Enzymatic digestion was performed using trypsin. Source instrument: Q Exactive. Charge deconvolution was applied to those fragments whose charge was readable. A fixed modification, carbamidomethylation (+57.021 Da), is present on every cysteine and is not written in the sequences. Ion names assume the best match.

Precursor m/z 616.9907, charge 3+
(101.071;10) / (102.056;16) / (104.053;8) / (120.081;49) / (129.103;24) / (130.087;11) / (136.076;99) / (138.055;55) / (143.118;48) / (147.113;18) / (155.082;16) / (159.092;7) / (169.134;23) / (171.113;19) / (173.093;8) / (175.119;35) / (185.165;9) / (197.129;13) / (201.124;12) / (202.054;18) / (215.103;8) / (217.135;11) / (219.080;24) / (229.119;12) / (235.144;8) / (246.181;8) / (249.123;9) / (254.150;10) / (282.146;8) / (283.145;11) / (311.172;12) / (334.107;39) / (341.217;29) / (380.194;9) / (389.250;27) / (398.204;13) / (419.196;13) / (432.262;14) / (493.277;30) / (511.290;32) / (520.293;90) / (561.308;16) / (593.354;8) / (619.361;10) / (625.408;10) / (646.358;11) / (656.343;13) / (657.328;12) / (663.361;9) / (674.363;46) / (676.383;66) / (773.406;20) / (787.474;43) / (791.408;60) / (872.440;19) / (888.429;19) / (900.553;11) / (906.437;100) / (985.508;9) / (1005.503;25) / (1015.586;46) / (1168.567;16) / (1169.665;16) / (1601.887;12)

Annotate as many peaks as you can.
175.119 → y1 +R
389.250 → y3 +TL
520.293 → y4 +M
619.361 → y5 +V
676.383 → y6 +G
791.408 → y7 +D
906.437 → y8 +D
1005.503 → y9 +V
1168.567 → y10 +Y
171.113 → b2 +AV
773.406 → y7-18
888.429 → y8-18
143.118 → a2
169.134 → int VP-28
197.129 → int VP
201.124 → int SI
215.103 → int VD
254.150 → int PVG
311.172 → int PVGG
398.204 → int PVGGS
511.290 → int PVGGSI
104.053 → imm. M
136.076 → imm. Y

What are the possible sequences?
AVPVGGSIYVDDGVMTLR (prob. 98%)

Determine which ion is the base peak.
At m/z 906.437: y8, corresponding to the last 8 residues (DDGVMTLR), charge 1+.